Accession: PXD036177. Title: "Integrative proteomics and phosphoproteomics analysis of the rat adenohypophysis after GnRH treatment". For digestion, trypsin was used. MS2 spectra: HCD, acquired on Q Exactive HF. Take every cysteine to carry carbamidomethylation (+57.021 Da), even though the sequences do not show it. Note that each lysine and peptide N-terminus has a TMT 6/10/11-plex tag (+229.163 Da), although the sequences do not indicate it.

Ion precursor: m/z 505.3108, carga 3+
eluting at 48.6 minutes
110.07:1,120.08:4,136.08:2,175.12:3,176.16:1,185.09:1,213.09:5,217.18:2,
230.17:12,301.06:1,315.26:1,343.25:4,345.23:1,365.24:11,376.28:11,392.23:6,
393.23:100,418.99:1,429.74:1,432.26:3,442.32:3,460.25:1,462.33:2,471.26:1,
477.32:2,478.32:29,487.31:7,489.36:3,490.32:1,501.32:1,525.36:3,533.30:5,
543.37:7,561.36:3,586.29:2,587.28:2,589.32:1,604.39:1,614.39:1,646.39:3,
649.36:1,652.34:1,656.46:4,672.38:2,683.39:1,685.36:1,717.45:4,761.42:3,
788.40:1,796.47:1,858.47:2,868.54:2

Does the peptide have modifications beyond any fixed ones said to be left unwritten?
No, none to report.

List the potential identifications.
{"LVTLPDITSVAR": 0.99}

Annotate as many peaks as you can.
175.12 (y1), 345.23 (y3), 432.26 (y4), 533.30 (y5), 646.39 (y6), 761.42 (y7), 858.47 (y8), 429.74 (y8^2+), 343.25 (b1), 442.32 (b2), 543.37 (b3), 656.46 (b4), 868.54 (b6), 525.36 (b3-H2O), 315.26 (a1), 230.17 (intact tag)

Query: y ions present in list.
y1, y3, y4, y5, y6, y7 and y8.

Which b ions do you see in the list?
b1, b2, b3, b4 and b6.

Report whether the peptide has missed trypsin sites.
It has none.